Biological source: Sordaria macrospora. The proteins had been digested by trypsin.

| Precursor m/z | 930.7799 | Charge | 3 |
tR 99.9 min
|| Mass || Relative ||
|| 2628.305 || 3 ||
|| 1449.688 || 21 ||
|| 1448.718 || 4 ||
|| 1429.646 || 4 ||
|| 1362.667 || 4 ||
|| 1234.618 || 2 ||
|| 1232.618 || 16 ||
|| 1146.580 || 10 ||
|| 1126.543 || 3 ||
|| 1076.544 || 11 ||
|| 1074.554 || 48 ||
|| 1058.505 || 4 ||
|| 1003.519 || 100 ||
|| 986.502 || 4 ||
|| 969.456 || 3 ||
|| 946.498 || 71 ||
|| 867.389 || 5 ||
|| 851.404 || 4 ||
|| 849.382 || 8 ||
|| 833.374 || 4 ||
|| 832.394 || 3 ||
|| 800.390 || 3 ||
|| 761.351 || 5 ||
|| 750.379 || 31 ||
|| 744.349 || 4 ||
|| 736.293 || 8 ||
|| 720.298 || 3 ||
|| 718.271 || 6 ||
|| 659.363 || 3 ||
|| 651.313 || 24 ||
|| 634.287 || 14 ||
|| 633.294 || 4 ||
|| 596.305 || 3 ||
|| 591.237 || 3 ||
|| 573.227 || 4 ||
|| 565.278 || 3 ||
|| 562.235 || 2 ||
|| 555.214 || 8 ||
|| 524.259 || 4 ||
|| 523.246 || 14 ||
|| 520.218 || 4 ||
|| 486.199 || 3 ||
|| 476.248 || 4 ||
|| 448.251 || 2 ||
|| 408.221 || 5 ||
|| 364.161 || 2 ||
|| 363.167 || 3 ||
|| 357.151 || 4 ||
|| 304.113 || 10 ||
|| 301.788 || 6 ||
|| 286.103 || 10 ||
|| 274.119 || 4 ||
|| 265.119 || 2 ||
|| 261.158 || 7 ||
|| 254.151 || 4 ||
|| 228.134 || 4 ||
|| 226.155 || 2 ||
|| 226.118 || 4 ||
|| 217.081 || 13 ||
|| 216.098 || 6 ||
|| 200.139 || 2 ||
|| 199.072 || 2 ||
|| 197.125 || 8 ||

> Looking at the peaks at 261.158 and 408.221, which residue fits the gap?
With a residue mass of 147.068, phenylalanine (F) matches the gap of 147.063.

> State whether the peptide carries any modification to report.
No, nothing to report.

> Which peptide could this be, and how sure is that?
SESWTYIFTNISESAAGPVVQDFNK - 0.99

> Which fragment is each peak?
261.16: y2; 408.22: y3; 523.25: y4; 651.31: y5; 750.38: y6; 946.50: y8; 1003.52: y9; 1074.55: y10; 1232.62: y12; 1448.72: y14; 217.08: b2; 304.11: b3; 591.24: b5; 867.39: b7; 1429.65: b12; 633.29: y5-H2O; 634.29: y5-NH3; 986.50: y9-NH3; 199.07: b2-H2O; 286.10: b3-H2O; 573.23: b5-H2O; 736.29: b6-H2O; 849.38: b7-H2O; 200.14: int NI-CO; 216.10: int TN; 226.12: int AGP; 228.13: int NI; 254.15: int GPV; 265.12: int TY; 274.12: int SW; 363.17: int FTN; 476.25: int IFTN

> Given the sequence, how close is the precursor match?
Taking 930.7801 as the calculated m/z, the error equals -0.2 ppm.